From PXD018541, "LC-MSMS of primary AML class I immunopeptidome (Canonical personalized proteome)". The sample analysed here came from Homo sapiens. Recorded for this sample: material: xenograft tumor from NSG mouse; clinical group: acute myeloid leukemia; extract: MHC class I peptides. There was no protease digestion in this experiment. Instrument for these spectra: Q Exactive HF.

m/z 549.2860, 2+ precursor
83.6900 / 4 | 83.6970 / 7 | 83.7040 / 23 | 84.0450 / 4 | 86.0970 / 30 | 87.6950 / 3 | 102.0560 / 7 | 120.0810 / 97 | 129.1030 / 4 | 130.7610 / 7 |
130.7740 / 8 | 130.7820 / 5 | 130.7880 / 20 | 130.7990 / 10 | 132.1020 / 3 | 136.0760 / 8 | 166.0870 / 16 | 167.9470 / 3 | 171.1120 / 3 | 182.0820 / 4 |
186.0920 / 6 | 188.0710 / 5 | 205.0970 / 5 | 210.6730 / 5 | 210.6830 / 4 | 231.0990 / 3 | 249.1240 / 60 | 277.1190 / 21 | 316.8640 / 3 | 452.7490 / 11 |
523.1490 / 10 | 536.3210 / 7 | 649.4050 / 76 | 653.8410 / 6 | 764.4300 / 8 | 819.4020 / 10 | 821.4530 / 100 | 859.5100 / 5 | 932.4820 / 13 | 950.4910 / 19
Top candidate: FEGDIRTIF - 99%
PTMs: none
Formula: C51H76N12O15
Precursor error: +1.9 ppm
Cleavages seen: 7 of 8
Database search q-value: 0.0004
From protein: Probable ATP-dependent RNA helicase DDX41 (DDX41, Q9UJV9)
Taxon: Homo sapiens
Assigned peaks: 84.05 = imm. E-H2O, 86.10 = imm. L/I, 102.06 = imm. E, 120.08 = imm. F, 166.09 = y1, 249.12 = a2, 277.12 = b2, 536.32 = y4, 649.41 = y5, 764.43 = y6, 819.40 = b7, 821.45 = y7, 932.48 = b8, 950.49 = y8